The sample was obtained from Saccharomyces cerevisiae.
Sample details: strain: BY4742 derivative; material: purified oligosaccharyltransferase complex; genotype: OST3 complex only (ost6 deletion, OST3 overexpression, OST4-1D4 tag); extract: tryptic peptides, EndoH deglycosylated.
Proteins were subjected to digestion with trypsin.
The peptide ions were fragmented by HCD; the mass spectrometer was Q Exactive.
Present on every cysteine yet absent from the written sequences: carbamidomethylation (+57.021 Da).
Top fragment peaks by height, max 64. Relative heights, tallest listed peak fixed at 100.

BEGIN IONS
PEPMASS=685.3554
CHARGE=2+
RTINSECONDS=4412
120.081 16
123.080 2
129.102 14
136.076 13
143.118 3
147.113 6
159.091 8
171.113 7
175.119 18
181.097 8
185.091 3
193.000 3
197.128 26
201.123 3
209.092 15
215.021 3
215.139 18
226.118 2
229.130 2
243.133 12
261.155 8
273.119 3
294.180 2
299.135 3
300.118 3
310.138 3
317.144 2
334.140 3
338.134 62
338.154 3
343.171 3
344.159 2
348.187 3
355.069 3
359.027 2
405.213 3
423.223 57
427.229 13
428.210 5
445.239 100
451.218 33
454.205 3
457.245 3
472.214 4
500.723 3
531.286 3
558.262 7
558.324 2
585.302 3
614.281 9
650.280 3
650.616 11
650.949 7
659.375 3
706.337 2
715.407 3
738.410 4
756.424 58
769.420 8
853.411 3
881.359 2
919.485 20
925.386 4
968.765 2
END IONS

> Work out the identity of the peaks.
y1 +K at 147.113 | y2 +N at 261.155 | y3 +S at 348.187 | y4 +P at 445.239 | y5 +I at 558.324 | y6 +T at 659.375 | y7 +P at 756.424 | y8 +Y at 919.485 | b2 +[Gln->pyro-Glu]-QP at 209.092 | b3 +E at 338.134 | b4 +I at 451.218 | b5 +Y at 614.281 | y1-H2O at 129.102 | y4-H2O at 427.229 | y4-NH3 at 428.210 | y7-H2O at 738.410 | a2 at 181.097 | a3 at 310.138 | a4 at 423.223 | int(PS) at 185.091 | int(TI-H2O) at 197.128 | int(TI) at 215.139 | int(EI) at 243.133 | int(PSN) at 299.135 | Y immonium at 136.076

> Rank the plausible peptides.
* [Gln->pyro-Glu]-QPEIYPTIPSNK | 99%

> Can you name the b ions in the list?
b2, b3, b4 and b5.